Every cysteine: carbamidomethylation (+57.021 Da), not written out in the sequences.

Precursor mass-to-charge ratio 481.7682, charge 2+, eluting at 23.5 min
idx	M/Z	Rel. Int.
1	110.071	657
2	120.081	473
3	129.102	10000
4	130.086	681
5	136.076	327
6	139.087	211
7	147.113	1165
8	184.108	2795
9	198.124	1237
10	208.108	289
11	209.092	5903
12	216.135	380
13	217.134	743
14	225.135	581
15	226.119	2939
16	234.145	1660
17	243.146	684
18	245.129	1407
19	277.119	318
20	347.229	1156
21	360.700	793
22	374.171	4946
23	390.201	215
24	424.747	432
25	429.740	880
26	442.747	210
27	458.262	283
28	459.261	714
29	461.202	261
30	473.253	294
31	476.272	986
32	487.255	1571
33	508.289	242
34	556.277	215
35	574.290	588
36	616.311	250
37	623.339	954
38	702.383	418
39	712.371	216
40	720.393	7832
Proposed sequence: NKPFEISK, probability 99%
PTMs: none
Mass error: -1.5 ppm
Intensity explained: 71%
Bonds covered: 7 of 7
Neutral mass: 961.522 Da
Order not shown by the fragments: none
What each peak is:
m/z 147.113: y1
m/z 234.145: y2
m/z 347.229: y3
m/z 476.272: y4
m/z 623.339: y5
m/z 720.393: y6
m/z 360.700: y6^2+
m/z 424.747: y7^2+
m/z 243.146: b2
m/z 616.311: b5
m/z 129.102: y1-H2O
m/z 130.086: y1-NH3
m/z 216.135: y2-H2O
m/z 458.262: y4-H2O
m/z 702.383: y6-H2O
m/z 225.135: b2-H2O
m/z 226.119: b2-NH3
m/z 712.371: b6-NH3
m/z 473.253: precursor-NH3^2+
m/z 374.171: internal PFE
m/z 390.201: internal FEI
m/z 487.255: internal PFEI
m/z 574.290: internal PFEIS
m/z 120.081: imm F

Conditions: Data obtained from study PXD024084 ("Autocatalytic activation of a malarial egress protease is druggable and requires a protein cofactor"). The sample was obtained from Plasmodium falciparum 3D7. Conditions of this sample: material: schizonts (in human erythrocytes); extract: anti-HA immunoprecipitate, SDS-PAGE gel band; fraction: gel band B. Digestion of the proteins employed trypsin. Peptides were fragmented with HCD and the spectra were recorded on Orbitrap Fusion Lumos.